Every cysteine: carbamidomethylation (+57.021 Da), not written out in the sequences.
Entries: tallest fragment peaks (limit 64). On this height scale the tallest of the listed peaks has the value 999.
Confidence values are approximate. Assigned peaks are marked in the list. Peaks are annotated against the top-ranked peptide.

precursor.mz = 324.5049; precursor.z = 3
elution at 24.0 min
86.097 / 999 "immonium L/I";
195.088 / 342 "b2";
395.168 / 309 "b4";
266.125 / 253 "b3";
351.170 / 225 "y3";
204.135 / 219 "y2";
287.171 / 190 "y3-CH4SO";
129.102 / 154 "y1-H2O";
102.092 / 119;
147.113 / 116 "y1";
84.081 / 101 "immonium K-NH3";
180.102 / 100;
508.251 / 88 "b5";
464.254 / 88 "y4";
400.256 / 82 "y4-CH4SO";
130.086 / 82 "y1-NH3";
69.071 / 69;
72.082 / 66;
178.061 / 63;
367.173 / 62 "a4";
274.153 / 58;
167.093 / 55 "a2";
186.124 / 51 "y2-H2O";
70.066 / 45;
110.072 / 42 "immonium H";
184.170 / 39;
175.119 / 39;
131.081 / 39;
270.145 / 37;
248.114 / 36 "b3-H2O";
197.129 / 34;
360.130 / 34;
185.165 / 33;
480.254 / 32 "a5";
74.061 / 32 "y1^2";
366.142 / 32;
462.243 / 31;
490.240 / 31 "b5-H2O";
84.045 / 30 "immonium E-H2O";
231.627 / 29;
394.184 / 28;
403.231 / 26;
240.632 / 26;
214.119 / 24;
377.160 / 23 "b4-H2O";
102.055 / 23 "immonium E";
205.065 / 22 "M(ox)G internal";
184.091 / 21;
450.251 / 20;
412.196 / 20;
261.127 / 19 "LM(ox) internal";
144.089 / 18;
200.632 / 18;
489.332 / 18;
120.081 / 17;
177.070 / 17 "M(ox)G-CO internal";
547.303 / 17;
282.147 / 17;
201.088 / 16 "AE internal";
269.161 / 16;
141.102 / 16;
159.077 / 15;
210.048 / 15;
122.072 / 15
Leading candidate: GHAEILM(ox)GK (99%)
Modifications: oxidation on M7
Calculated monoisotopic mass: 970.4906 Da
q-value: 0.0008
Source protein: Large ribosomal subunit protein uL10 (rplp-0, Q93572)
Location: 49-57
Species: Caenorhabditis elegans
Measured neutral mass: 970.493 Da

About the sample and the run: Species in the dataset: Caenorhabditis elegans and Homo sapiens. The peptides come from proteins digested with trypsin. These are HCD spectra acquired on Q Exactive HF.